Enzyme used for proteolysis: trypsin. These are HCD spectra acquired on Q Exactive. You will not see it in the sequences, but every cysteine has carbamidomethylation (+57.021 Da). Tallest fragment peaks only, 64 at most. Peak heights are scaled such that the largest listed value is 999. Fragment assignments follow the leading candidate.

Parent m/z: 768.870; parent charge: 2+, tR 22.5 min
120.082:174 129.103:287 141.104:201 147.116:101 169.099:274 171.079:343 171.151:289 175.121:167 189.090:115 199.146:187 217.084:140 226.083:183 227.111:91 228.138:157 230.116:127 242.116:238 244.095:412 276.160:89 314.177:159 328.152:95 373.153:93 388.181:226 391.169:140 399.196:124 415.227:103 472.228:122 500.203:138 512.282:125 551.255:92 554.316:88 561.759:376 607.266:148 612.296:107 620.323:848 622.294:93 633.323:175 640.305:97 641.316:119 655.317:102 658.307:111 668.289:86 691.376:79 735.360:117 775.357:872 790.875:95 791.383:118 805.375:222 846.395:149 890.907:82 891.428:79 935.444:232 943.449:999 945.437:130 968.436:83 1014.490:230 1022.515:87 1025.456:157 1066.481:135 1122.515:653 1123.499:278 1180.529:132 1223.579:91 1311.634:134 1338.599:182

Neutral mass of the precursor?
1535.725 Da; that is (m/z − 1.00728) times 2.

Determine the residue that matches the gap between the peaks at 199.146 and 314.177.
Between the peaks lies a gap of 115.031, matching aspartate (D), for which the residue mass is 115.027.

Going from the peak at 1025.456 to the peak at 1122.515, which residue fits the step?
The spacing of 97.059 matches proline (P), whose residue mass is 97.053.

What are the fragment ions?
175.121 (y1), 633.323 (y5), 805.375 (y7), 968.436 (y8), 1025.456 (y9), 1122.515 (y10), 561.759 (y10++), 1223.579 (y11), 612.296 (y11++), 1338.599 (y12), 199.146 (b2), 314.177 (b3), 415.227 (b4), 512.282 (b5), 171.151 (a2), 244.095 (internal-GDA)

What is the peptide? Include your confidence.
  VVDTPGYGDAINCR | 99%

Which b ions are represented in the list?
b2, b3, b4 and b5.